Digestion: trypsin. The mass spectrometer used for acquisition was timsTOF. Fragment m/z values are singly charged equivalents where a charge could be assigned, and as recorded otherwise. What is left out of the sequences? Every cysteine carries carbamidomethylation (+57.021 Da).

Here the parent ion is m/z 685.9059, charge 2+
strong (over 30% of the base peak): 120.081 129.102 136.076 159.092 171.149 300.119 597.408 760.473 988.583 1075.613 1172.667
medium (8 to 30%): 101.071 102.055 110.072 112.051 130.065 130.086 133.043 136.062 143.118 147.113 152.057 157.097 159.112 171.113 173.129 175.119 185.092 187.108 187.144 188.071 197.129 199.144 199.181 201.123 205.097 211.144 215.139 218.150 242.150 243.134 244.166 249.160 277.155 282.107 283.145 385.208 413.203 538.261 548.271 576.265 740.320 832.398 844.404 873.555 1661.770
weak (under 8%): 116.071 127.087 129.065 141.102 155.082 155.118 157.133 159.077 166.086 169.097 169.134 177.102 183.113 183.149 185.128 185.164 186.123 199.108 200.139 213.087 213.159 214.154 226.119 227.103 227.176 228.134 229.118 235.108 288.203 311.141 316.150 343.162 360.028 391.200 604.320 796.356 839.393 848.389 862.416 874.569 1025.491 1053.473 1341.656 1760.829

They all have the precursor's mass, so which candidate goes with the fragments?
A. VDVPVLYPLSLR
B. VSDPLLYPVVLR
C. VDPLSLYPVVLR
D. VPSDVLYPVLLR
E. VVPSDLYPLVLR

Choice E, VVPSDLYPLVLR. Per candidate, the matched b and y ions number 2 for A, 3 for B, 2 for C, 6 for D and 9 for E.

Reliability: confident
Ions assigned: imm(Y) 136.076; a2 171.149; y1 175.119; b2 199.144; int(PSD-H2O) 282.107; y2 288.203; int(PSD) 300.119; int(SDL) 316.150; int(PSDL) 413.203; int(PSDLY) 576.265; y5 597.408; y6 760.473; y7 873.555; y8 988.583; y9 1075.613; y10 1172.667